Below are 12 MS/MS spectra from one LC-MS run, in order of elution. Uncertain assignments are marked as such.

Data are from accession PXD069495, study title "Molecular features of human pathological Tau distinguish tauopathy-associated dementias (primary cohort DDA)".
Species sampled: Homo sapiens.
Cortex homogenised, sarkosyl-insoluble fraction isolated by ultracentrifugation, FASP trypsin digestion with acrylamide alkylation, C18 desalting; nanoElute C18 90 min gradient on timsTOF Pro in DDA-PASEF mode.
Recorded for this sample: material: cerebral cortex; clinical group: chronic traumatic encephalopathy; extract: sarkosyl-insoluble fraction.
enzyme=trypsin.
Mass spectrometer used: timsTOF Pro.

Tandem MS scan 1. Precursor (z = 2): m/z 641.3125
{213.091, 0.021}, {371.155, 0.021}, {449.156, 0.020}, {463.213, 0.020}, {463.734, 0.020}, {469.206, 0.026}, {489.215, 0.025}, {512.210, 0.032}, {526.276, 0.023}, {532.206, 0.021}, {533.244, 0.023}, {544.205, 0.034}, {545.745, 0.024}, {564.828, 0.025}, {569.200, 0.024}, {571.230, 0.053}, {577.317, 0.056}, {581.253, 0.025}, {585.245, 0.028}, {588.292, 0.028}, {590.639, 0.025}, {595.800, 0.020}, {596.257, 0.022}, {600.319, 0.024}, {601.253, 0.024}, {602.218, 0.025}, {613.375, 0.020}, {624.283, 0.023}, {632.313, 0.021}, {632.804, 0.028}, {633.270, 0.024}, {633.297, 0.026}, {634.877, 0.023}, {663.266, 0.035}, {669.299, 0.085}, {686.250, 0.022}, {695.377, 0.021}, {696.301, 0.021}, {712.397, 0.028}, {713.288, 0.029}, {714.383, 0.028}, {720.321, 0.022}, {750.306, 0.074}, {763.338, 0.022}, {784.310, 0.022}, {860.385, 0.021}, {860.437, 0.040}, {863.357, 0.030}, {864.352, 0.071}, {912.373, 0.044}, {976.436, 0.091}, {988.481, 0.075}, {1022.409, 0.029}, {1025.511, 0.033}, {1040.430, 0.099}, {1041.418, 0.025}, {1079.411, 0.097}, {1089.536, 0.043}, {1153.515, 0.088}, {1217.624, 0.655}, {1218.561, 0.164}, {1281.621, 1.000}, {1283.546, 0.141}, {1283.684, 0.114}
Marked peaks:
m/z 669.30: y5
m/z 784.31: y6 +D
m/z 912.37: y7 +Q
m/z 1040.43: y8 +Q
m/z 1153.52: y9 +L
m/z 712.40: b6
m/z 988.48: b8 +M(+15.99)E
m/z 720.32: y6-CH4SO
m/z 976.44: y8-CH4SO
m/z 1022.41: y8-H2O
m/z 512.21: y8-NH3 2+
m/z 695.38: b6-NH3
m/z 632.31: prec-H2O 2+
m/z 632.80: prec-NH3 2+
Best hit: KLQQDVM(+15.99)EM(+15.99)K
Conf.: 0.90
Alternative assignments: none close
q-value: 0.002
Organism: Homo sapiens
Precursor neutral mass: 1280.610 Da

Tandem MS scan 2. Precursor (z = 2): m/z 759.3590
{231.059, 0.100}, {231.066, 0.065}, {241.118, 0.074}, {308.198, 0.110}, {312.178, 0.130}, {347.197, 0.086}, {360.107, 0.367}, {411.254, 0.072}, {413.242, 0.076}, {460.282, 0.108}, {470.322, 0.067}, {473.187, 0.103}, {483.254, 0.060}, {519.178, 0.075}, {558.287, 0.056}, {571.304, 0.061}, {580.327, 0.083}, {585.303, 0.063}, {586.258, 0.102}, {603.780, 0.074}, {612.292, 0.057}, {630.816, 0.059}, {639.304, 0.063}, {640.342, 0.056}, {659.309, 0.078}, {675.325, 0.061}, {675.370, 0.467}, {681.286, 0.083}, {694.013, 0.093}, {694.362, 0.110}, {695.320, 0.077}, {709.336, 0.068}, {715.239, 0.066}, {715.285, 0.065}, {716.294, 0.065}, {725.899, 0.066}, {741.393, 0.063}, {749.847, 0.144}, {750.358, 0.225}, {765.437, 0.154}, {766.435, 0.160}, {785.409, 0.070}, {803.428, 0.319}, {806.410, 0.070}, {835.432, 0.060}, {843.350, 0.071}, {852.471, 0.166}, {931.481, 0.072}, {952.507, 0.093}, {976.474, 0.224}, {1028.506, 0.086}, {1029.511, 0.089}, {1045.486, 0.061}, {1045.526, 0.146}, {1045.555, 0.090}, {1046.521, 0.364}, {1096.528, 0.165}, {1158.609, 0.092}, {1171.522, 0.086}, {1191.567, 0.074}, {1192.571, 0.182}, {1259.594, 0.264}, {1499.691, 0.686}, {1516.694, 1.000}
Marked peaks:
m/z 347.20: y3 +AEK
m/z 460.28: y4 +L
m/z 675.37: y6 +SQ
m/z 803.43: y7 +Q
m/z 931.48: y8 +Q
m/z 1045.53: y9 +N
m/z 1158.61: y10 +I
m/z 231.06: b2 +DD
m/z 360.11: b3 +E
m/z 473.19: b4 +I
m/z 715.29: b6 +NQ
m/z 843.35: b7 +Q
m/z 1171.52: b10 +SQL
m/z 571.30: y5-NH3
m/z 785.41: y7-H2O
m/z 1028.51: y9-NH3
m/z 750.36: prec-H2O 2+
m/z 1029.51: y9-NH3 13C
Best hit: DDEINQQSQLAEK
Conf.: 0.99
Alternative assignments: none close
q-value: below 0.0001
Organism: Homo sapiens
Precursor neutral mass: 1516.703 Da

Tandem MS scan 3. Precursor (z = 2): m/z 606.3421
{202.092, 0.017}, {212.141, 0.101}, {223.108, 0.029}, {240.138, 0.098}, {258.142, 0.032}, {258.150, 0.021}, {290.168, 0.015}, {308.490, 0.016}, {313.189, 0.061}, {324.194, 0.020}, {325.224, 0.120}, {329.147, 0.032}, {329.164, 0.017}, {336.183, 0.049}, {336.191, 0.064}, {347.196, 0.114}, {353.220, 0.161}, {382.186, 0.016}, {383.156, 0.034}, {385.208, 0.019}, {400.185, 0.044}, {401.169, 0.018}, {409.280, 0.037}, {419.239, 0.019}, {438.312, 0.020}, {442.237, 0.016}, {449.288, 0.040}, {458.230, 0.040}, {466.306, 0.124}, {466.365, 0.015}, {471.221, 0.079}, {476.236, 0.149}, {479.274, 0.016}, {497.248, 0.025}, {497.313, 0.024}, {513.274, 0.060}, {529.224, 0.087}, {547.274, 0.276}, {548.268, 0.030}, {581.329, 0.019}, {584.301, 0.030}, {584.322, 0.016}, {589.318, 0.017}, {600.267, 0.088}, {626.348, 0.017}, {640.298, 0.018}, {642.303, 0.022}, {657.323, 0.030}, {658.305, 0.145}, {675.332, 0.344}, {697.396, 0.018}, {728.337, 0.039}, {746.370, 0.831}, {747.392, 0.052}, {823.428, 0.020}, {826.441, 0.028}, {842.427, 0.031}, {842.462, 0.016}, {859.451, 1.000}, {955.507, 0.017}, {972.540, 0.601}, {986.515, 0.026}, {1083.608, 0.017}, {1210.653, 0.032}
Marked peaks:
m/z 746.37: y6
m/z 859.45: y7 +I
m/z 972.54: y8 +I
m/z 240.14: b2 +(-17.03)-QK
m/z 353.22: b3 +I
m/z 466.31: b4 +I
m/z 581.33: b5 +D
m/z 842.43: y7-NH3
m/z 955.51: y8-NH3
m/z 1083.61: y9-NH3
m/z 223.11: b2-NH3
m/z 336.19: b3-NH3
m/z 212.14: a2
m/z 325.22: a3
m/z 258.14: int(EK)
m/z 329.15: int(AQE)
Best hit: (-17.03)-QKIIDAQEKR
Conf.: 0.90
Alternative assignments: none close
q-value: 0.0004
Precursor neutral mass: 1210.670 Da

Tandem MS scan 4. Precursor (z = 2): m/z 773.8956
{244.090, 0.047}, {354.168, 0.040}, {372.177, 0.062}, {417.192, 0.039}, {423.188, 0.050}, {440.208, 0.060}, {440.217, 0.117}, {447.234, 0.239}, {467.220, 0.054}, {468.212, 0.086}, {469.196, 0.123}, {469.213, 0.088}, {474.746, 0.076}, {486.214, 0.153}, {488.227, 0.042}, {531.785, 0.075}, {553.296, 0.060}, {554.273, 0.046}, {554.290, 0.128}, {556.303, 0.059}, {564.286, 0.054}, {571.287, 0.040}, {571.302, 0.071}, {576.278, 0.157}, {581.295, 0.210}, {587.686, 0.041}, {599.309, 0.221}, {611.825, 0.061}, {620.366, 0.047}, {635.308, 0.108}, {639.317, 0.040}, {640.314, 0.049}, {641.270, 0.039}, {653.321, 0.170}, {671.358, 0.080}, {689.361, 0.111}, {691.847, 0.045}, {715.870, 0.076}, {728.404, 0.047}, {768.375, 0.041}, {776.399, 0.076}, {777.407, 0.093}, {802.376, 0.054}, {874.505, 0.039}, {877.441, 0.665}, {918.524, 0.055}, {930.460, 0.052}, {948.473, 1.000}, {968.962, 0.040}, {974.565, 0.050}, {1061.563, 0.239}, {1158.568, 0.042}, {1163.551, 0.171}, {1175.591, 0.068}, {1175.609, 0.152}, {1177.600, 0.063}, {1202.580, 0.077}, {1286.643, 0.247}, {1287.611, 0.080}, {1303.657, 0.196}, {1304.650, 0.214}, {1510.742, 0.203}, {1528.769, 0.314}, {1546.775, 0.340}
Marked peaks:
m/z 447.23: y3 +HYK
m/z 576.28: y4 +E
m/z 689.36: y5 +L
m/z 776.40: y6 +S
m/z 877.44: y7 +T
m/z 948.47: y8 +A
m/z 474.75: y8 2+
m/z 1061.56: y9 +L
m/z 1175.61: y10 +N
m/z 1304.65: y11 +E
m/z 372.18: b3 +ELE
m/z 486.21: b4 +N
m/z 599.31: b5 +L
m/z 671.36: y5-H2O
m/z 930.46: y8-H2O
m/z 1158.57: y10-NH3
m/z 1286.64: y11-H2O
m/z 1287.61: y11-NH3
m/z 354.17: b3-H2O
m/z 468.21: b4-H2O
m/z 469.20: b4-NH3
m/z 581.30: b5-H2O
m/z 653.32: b6-NH3
m/z 1546.78: prec
Best hit: ELENLATSLEHYK
Conf.: 0.99
Alternative assignments: none close
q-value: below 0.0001
Organism: Homo sapiens
Precursor neutral mass: 1545.777 Da

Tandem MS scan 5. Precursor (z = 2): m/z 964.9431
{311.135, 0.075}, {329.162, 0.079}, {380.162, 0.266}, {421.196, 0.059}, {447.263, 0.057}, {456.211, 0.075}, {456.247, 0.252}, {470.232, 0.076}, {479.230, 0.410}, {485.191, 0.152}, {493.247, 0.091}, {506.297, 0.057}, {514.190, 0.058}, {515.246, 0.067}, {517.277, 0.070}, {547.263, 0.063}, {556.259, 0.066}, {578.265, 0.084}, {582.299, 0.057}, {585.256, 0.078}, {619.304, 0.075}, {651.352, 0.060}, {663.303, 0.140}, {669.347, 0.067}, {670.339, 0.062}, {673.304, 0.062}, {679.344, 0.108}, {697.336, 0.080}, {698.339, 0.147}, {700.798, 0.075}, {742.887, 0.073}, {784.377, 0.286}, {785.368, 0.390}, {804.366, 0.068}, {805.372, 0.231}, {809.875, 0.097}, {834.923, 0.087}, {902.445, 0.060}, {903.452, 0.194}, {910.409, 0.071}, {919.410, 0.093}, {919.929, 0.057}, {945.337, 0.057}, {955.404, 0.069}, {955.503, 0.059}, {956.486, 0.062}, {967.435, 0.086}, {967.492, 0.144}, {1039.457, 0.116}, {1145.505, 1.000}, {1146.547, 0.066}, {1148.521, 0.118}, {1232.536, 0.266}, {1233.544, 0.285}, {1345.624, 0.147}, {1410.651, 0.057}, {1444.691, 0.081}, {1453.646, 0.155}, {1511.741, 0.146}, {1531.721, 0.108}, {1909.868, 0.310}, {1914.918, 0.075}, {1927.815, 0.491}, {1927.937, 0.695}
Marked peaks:
m/z 517.28: y4
m/z 919.41: y8
m/z 1145.51: y10 +PE
m/z 1232.54: y11 +S
m/z 1345.62: y12 +L
m/z 673.30: y12 2+
m/z 1444.69: y13 +V
m/z 809.88: y14 2+ +C(+71.04)
m/z 311.14: b2 +FY
m/z 485.19: b3 +C(+71.04)
m/z 697.34: b5 +VL
m/z 784.38: b6 +S
m/z 669.35: a5
m/z 1233.54: y11 13C
Best hit: FYC(+71.04)VLSPEASEDDLNR
Conf.: 0.90
Alternative assignments: none close
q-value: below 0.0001
Organism: Homo sapiens
Precursor neutral mass: 1927.872 Da

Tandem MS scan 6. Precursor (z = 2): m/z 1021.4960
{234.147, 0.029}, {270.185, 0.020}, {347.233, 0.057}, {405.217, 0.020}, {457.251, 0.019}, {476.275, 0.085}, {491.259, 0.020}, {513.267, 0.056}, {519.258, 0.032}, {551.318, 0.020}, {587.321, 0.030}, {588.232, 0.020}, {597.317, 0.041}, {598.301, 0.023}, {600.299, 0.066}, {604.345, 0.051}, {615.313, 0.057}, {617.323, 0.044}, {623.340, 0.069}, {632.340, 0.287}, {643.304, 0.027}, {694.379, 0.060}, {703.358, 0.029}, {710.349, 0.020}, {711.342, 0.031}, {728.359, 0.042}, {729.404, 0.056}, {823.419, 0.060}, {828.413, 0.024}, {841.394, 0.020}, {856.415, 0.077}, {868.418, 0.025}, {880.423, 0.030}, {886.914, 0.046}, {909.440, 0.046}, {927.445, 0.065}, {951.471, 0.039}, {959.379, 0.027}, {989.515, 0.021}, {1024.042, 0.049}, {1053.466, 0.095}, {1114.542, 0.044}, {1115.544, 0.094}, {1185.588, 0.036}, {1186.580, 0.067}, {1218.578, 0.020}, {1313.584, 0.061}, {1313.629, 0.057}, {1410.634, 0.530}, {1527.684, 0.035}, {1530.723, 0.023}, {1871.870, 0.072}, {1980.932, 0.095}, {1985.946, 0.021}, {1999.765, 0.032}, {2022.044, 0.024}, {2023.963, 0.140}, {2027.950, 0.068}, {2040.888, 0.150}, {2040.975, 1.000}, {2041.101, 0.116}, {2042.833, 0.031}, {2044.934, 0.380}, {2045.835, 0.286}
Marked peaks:
m/z 234.15: y2 +SK
m/z 347.23: y3 +I
m/z 476.28: y4 +E
m/z 623.34: y5 +F
m/z 694.38: y6 +A
m/z 823.42: y7 +E
m/z 951.47: y8 +Q
m/z 1114.54: y9 +Y
m/z 1185.59: y10 +A
m/z 1313.63: y11 +Q
m/z 270.19: b3 +GIV
m/z 513.27: b5 +DQ
m/z 600.30: b6 +S
m/z 728.36: b7 +Q
m/z 856.42: b8 +Q
m/z 927.45: b9 +A
m/z 1218.58: b11 +YQ
m/z 710.35: b7-H2O
m/z 909.44: b9-H2O
m/z 1115.54: y9 13C
Best hit: GIVDQSQQAYQEAFEISK picked at isotope +1
Conf.: 0.90
Alternative assignments: none close
Precursor neutral mass: 2040.977 Da (M+1 peak)

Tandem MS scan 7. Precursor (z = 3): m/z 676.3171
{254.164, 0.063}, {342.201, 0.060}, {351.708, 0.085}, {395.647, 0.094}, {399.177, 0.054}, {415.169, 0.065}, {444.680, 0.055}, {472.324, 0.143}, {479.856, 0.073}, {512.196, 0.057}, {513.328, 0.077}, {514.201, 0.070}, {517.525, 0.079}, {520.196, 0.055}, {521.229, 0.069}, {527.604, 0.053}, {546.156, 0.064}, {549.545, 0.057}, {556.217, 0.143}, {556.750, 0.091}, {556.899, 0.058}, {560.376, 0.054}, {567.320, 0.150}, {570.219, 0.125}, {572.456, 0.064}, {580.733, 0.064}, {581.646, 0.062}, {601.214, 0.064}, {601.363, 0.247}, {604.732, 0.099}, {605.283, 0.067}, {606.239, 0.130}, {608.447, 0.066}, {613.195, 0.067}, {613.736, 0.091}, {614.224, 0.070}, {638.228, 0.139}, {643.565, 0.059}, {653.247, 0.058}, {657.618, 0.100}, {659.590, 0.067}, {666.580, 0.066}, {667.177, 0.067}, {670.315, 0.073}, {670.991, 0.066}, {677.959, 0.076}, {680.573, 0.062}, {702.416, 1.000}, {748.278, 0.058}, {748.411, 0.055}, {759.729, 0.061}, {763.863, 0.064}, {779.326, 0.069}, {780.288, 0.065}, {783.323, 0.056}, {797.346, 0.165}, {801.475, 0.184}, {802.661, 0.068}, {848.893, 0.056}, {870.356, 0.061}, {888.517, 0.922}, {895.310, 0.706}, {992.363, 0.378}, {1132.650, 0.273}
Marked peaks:
m/z 888.52: y7
m/z 780.29: b6
m/z 670.32: prec-H2O 3+
Best hit: QM(+15.99)EVM(+15.99)EMEVMEARLIR
Conf.: 0.30
Alternative assignments: QMEVM(+15.99)EM(+15.99)EVMEARLIR 0.20
Precursor neutral mass: 2025.929 Da

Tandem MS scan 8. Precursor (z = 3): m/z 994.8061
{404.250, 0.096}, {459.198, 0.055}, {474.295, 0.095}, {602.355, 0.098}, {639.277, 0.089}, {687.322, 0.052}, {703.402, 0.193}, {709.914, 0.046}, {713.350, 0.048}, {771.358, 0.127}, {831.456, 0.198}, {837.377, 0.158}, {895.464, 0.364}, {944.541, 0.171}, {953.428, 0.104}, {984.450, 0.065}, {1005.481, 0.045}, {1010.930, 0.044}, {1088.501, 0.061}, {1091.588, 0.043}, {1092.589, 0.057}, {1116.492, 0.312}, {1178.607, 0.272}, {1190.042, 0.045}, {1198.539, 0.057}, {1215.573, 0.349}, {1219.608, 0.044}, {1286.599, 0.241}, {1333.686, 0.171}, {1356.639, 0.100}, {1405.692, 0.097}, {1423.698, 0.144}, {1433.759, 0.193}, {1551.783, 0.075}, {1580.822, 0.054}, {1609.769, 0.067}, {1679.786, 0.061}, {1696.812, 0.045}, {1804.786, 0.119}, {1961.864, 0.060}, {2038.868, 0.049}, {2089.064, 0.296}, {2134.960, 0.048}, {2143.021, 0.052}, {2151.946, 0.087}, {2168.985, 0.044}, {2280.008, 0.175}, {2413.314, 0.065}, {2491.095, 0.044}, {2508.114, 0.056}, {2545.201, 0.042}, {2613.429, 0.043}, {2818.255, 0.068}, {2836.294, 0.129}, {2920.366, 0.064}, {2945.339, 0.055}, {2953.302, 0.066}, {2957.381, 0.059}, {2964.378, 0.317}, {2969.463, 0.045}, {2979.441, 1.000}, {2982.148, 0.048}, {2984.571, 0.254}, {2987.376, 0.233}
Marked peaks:
m/z 474.30: y4
m/z 602.36: y5 +Q
m/z 703.40: y6 +T
m/z 831.46: y7 +Q
m/z 944.54: y8 +L
m/z 1091.59: y9 +M(+15.99)
m/z 1178.61: y10 +S
m/z 1423.70: y12 +NM
m/z 1609.77: y13 +W
m/z 1696.81: y14 +S
m/z 639.28: b6
m/z 953.43: b9 +SLN
m/z 1116.49: b10 +Y
m/z 1215.57: b11 +V
m/z 1286.60: b12 +A
m/z 687.32: b13 2+ +S
m/z 837.38: b15 2+ +WN
m/z 1804.79: b16 +M
m/z 2038.87: b18 +SM(+15.99)
m/z 2151.95: b19 +L
m/z 2280.01: b20 +Q
m/z 2836.29: b25
m/z 1405.69: y12-H2O
m/z 1679.79: y14-NH3
m/z 1356.64: y24-H2O 2+
m/z 1198.54: b11-NH3
m/z 771.36: b14-H2O 2+
m/z 1010.93: b18-H2O 2+
m/z 2134.96: b19-NH3
m/z 2491.10: b22-H2O
m/z 2818.26: b25-H2O
m/z 1088.50: a10
m/z 459.20: int(ASWN)
m/z 1092.59: y9 13C
Best hit: DHSVAESLNYVASWNMSM(+15.99)LQTQDLVK
Conf.: 0.99
Alternative assignments: none close
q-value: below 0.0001
Organism: Homo sapiens
Precursor neutral mass: 2981.396 Da

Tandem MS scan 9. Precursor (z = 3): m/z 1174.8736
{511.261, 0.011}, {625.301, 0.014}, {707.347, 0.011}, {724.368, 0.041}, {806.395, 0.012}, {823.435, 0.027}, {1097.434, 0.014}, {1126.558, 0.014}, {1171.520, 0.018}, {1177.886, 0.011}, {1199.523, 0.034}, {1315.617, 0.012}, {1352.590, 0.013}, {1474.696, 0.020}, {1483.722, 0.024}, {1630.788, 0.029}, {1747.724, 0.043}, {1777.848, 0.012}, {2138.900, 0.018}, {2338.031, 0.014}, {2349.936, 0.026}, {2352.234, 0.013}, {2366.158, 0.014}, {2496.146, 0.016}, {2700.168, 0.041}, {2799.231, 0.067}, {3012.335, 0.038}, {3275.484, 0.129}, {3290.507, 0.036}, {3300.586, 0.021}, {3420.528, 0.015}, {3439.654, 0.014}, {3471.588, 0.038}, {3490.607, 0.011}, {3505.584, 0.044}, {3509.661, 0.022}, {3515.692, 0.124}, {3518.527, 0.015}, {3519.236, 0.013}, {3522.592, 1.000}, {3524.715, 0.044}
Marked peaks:
m/z 1474.70: y14
m/z 2496.15: y23
m/z 2700.17: y25 +GM(+15.99)
m/z 2799.23: y26 +V
m/z 3012.34: y28 +NV
m/z 511.26: b4
m/z 625.30: b5 +N
m/z 724.37: b6 +V
m/z 823.44: b7 +V
m/z 1126.56: b10 +GM(+15.99)V
m/z 707.35: b6-NH3
m/z 3522.59: prec
Best hit: YAYLNVVGM(+15.99)VGSIDNDFC(+71.04)GTDMTIGTDSALHR
Conf.: 0.60
Alternative assignments: none close
Precursor neutral mass: 3521.599 Da

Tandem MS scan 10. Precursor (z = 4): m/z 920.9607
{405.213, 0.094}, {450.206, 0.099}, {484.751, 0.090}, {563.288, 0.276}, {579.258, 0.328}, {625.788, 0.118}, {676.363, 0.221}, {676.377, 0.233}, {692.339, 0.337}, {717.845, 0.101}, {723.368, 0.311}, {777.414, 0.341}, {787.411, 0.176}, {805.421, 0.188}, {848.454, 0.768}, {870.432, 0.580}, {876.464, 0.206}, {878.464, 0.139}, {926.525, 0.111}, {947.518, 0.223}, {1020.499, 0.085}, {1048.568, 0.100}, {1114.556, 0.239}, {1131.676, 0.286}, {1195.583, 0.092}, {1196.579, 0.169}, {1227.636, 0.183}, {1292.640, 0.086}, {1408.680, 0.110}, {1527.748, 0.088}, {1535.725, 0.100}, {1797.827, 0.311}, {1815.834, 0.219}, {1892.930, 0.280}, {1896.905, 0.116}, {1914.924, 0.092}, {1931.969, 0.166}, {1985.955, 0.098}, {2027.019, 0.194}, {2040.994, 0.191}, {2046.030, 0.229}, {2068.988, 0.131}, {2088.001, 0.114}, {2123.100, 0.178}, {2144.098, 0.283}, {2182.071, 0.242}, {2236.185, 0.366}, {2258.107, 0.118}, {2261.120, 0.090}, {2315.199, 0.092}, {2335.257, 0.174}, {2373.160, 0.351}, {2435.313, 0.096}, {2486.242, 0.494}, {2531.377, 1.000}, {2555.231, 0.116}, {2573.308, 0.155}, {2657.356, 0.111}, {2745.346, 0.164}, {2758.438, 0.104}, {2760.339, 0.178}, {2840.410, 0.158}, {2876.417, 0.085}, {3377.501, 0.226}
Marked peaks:
m/z 405.21: y3 +TER
m/z 579.26: y4 +C(+71.04)
m/z 692.34: y5 +L
m/z 805.42: y6 +L
m/z 876.46: y7 +A
m/z 1195.58: y10 +STM
m/z 1931.97: b19
m/z 2144.10: b21 +LV
m/z 2373.16: b23 +DN
m/z 2486.24: b24 +I
m/z 2573.31: b25 +S
m/z 2876.42: b28 +TMA
m/z 787.41: y6-H2O
m/z 1292.64: y24-NH3 2+
m/z 1527.75: b15-H2O
m/z 1914.92: b19-NH3
m/z 2027.02: b20-H2O
m/z 2555.23: b25-H2O
m/z 2657.36: b26-NH3
Best hit: VEEEHTNAIGTLHGGLTATLVDNISTMALLC(+71.04)TER
Conf.: 0.90
Alternative assignments: none close
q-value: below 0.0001
Organism: Homo sapiens
Precursor neutral mass: 3679.814 Da
Probably mixed in: DIPVVIDADGLWLVAQQPALIHGYR, 3+, precursor 920.51. Ions: y8 926.53, y19 2123.10, y20 2236.19, y21 2335.26, y23 2531.38

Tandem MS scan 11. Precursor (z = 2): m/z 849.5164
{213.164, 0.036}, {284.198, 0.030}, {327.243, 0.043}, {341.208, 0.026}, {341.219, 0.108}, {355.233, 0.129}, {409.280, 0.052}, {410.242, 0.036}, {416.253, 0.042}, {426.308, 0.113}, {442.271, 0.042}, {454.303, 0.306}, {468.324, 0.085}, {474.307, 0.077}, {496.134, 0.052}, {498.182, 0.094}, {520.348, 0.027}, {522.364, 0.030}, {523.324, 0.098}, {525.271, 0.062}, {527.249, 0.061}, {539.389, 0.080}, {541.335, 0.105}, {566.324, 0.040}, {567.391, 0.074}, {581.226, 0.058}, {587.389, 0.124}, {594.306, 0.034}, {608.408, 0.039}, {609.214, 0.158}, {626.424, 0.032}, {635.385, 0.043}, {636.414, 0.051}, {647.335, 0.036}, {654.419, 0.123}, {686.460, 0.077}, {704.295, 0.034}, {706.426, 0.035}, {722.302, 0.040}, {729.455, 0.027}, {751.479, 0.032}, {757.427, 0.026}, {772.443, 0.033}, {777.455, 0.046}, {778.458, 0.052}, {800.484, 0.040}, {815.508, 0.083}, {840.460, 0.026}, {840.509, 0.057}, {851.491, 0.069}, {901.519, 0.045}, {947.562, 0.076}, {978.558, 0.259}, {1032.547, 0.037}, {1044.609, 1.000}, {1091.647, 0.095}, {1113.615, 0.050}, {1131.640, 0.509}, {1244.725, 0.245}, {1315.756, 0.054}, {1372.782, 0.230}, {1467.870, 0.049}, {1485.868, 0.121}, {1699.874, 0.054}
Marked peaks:
m/z 520.35: y4
m/z 635.39: y5 +D
m/z 777.46: y7 +AA
m/z 947.56: y9 +GL
m/z 1044.61: y10 +P
m/z 1131.64: y11 +S
m/z 566.32: y11 2+
m/z 1244.73: y12 +L
m/z 1315.76: y13 +A
m/z 1372.78: y14 +G
m/z 1485.87: y15 +I
m/z 454.30: b5
m/z 567.39: b6 +L
m/z 654.42: b7 +S
m/z 751.48: b8 +P
m/z 1113.62: y11-H2O
m/z 1467.87: y15-H2O
m/z 636.41: b7-H2O
m/z 426.31: a5
m/z 539.39: a6
m/z 626.42: a7
m/z 840.51: prec-H2O 2+
m/z 284.20: int(LIG)
m/z 355.23: int(LIGA)
m/z 410.24: int(PGLAA)
Best hit: VLIGALSPGLAADFLLK
Conf.: 0.99
Alternative assignments: none close
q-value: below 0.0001
Organism: Homo sapiens
Precursor neutral mass: 1697.018 Da

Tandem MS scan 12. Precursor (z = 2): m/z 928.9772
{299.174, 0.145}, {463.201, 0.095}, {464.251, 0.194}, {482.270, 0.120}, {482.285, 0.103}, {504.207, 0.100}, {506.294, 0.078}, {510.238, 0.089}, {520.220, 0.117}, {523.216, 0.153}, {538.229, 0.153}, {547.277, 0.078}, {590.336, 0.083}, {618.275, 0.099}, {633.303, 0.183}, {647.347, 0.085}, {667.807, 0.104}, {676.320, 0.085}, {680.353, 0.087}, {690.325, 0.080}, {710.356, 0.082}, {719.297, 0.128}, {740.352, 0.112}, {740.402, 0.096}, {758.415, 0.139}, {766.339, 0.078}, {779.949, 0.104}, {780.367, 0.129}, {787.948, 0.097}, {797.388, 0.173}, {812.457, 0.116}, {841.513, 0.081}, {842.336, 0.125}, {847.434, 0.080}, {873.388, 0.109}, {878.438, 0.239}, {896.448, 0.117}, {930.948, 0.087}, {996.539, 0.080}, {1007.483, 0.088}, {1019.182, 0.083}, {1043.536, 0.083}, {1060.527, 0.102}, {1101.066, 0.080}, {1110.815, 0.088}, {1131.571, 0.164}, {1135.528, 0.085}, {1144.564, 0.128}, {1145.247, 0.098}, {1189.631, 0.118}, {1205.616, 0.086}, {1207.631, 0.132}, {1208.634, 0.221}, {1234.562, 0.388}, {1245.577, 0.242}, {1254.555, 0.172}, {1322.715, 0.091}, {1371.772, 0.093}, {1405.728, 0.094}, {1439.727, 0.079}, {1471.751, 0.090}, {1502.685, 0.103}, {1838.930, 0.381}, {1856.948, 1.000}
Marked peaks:
m/z 797.39: y6
m/z 896.45: y7 +V
m/z 1043.54: y8 +F
m/z 1245.58: y10 +DS
m/z 1471.75: y12 +LI
m/z 299.17: b3 +QGL
m/z 1207.63: b11
m/z 780.37: y6-NH3
m/z 878.44: y7-H2O
m/z 482.27: b5-NH3
m/z 1189.63: b11-H2O
m/z 1856.95: prec
Best hit: QGLSLIDSFVFWETSK
Conf.: 0.90
Alternative assignments: none close
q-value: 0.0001
Organism: Homo sapiens
Precursor neutral mass: 1855.940 Da